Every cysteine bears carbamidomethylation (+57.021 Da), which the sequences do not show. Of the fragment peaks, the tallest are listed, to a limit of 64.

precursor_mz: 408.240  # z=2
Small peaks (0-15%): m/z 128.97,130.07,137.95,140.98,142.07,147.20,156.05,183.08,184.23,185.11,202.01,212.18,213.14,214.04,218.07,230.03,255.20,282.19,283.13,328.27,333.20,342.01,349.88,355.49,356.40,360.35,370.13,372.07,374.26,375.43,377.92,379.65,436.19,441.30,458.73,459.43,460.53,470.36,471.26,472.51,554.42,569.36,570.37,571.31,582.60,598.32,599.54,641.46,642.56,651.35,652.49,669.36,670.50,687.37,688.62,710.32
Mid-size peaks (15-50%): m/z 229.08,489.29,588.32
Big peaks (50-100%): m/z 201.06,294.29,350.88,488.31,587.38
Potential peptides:
- DLVNRAK (confidence 99%)
Elemental formula: C34H62N12O11 | Matched intensity: 80% | Bonds covered: 6 of 6 | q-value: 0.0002 | Order not shown by the fragments: none
Assignments: 147.20 (y1) | 201.06 (a2) | 218.07 (y2) | 229.08 (b2) | 294.29 (y5++) | 328.27 (b3) | 350.88 (y6++) | 374.26 (y3) | 375.43 (y3 M+1) | 471.26 (y4-NH3) | 488.31 (y4) | 489.29 (y4 M+1) | 569.36 (y5-H2O) | 570.37 (y5-NH3 or a5) | 587.38 (y5) | 588.32 (y5 M+1) | 598.32 (b5) | 669.36 (b6) | 670.50 (b6 M+1)

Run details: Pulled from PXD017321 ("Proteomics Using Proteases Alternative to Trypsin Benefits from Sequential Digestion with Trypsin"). The origin of the sample is Schizosaccharomyces pombe OY26. Conditions of this sample: strain: oy26; material: whole cell lysate; extract: in-gel digest with AspN. Proteins were subjected to digestion with Asp-N. Spectra from LTQ Orbitrap Elite, fragmentation method CID. The fragment scans are low resolution (about ±0.5 m/z).